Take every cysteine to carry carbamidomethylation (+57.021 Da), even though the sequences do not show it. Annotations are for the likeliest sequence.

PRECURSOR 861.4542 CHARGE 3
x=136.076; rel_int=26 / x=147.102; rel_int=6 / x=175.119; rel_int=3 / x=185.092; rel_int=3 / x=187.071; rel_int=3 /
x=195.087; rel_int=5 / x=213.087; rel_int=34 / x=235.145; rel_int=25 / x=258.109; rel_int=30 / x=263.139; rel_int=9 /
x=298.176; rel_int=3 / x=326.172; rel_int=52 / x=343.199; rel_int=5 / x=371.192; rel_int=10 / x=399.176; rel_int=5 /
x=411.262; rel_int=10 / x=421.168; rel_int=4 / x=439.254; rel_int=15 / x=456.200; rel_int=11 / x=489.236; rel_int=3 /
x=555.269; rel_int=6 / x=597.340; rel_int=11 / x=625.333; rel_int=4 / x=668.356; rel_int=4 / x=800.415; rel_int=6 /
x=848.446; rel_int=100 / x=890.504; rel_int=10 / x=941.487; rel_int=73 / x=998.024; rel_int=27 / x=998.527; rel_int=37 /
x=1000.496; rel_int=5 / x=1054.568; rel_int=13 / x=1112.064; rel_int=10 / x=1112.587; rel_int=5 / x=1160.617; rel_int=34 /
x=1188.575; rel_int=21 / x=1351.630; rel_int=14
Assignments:
175.12 → y1 +R
890.50 → y8
848.45 → y16++
941.49 → y17++ +W
998.02 → y18++ +I
1054.57 → y19++ +I
1112.06 → y20++ +D
1160.62 → y21++ +P
263.14 → b2 +YV
235.15 → a2
185.09 → internal-PD-CO
187.07 → internal-GE
213.09 → internal-PD
326.17 → internal-PDI
439.25 → internal-PDII
625.33 → internal-PDIIW
136.08 → Y immonium
998.53 → y18++ iso1
Best hit: YVPDIIWPPRPGEGDAEALAFLR, probability 90%
Mods: none
Calculated monoisotopic mass: 2581.3329 Da
Precursor mass error: +3.0 ppm
Protein: Glycosyl transferase WboA (wboA, Q57DE6)
Residues: 142-164
Protein's organism: Brucella abortus
Measured neutral mass: 2581.341 Da

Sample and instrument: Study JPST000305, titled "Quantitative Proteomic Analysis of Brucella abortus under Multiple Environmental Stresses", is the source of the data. The sample material stems from Brucella abortus. Recorded for this sample: strain: 104-M; material: cells. Proteolytic enzyme: trypsin. The mass spectrometer used for acquisition was Q Exactive.